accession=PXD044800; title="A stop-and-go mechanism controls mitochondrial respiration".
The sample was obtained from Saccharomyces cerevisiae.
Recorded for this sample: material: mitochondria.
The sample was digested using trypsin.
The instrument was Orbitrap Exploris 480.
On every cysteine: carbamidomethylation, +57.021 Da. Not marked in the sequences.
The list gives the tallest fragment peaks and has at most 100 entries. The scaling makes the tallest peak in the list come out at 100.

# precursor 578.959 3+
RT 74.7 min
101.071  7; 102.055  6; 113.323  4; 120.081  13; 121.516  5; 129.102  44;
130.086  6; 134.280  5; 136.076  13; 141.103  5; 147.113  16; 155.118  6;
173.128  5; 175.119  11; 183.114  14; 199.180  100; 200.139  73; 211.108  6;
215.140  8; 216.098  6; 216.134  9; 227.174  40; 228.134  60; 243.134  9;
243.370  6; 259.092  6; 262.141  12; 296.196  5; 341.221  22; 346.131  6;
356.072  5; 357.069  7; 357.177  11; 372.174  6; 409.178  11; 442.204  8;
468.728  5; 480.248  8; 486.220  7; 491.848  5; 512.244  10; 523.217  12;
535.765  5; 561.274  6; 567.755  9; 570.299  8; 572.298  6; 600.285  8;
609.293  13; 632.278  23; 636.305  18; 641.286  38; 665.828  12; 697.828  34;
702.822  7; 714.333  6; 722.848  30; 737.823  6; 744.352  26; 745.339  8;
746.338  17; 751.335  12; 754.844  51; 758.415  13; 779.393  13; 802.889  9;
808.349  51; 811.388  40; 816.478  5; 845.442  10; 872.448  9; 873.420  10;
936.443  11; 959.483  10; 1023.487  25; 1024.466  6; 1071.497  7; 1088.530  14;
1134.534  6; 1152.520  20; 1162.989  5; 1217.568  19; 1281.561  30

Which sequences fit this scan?
ILNIEESKGDLNM[Oxidation]DK - high

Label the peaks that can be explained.
- 102.06: Imm-E
- 129.10: y1-H2O
- 130.09: y1-NH3
- 147.11: y1
- 199.18: a2
- 200.14: int. LN-CO
- 215.14: int. IE-CO
- 216.13: int. SK
- 227.17: b2
- 228.13: int. LN
- 243.13: int. IE
- 259.09: int. EE
- 262.14: y2
- 341.22: b3
- 357.18: int. NIE
- 372.17: int. IEE
- 409.18: y3
- 468.73: y8(2+)
- 486.22: int. NIEE
- 512.24: y9(2+)
- 523.22: y4
- 567.76: y10-H2O(2+)
- 632.28: y11-H2O(2+)
- 636.31: y5
- 641.29: y11(2+)
- 665.83: y12-CH4SO(2+)
- 697.83: y12(2+)
- 722.85: y13-CH4SO(2+)
- 744.35: y7-CH4SO
- 746.34: y13-NH3(2+)
- 751.34: y6
- 754.84: y13(2+)
- 779.39: y14-CH4SO(2+)
- 802.89: y14-NH3(2+)
- 808.35: y7
- 811.39: y14(2+)
- 872.45: y8-CH4SO
- 936.44: y8
- 959.48: y9-CH4SO
- 1023.49: y9
- 1088.53: y10-CH4SO
- 1152.52: y10
- 1217.57: y11-CH4SO
- 1281.56: y11